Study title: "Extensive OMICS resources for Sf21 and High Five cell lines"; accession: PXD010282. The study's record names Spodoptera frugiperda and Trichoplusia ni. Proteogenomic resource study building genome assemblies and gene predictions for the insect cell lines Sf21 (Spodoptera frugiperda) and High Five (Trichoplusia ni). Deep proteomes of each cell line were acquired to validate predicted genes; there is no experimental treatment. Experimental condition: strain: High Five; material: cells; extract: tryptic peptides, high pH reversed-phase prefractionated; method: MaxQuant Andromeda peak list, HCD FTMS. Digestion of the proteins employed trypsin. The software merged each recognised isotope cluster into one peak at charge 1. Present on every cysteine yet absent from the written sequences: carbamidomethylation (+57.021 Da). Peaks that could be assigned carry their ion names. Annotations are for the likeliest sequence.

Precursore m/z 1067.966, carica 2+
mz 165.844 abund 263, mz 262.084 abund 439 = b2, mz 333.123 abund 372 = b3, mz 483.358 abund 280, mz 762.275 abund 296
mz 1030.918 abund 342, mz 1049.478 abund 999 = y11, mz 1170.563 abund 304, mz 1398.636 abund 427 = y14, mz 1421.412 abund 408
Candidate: NM[+15.9949]AEAGFYSVATGTEDADAAK (confidence 60%); other (confidence 40%)
Measured neutral mass: 2133.917 Da